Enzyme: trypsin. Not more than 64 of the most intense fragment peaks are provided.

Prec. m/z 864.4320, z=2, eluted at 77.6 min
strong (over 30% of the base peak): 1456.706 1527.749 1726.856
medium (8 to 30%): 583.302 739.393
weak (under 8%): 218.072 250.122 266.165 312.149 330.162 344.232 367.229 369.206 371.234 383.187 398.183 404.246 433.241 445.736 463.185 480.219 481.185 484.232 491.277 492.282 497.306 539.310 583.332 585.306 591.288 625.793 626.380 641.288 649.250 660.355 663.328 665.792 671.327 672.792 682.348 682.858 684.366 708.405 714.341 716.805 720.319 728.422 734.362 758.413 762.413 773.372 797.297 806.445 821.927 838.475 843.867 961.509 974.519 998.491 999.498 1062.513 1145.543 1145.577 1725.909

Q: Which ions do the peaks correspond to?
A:
- 369.21: b4
- 383.19: int. APDV
- 404.25: y4
- 484.23: b5
- 491.28: y5
- 583.30: b6
- 671.33: y12-H2O(2+)
- 739.39: y7
- 838.48: y8
- 998.49: y9
- 999.50: y9 iso1
- 1145.58: y10
- 1456.71: y13
- 1527.75: y14

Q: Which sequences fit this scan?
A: SLAPDVFC(+57.02)VTFSGLSK - secure, 99%

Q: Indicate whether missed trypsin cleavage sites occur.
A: Missed cleavages: none.

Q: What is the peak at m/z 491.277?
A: The identity of the m/z 491.277 peak is y5: the last 5 residues (SGLSK), charge 1+.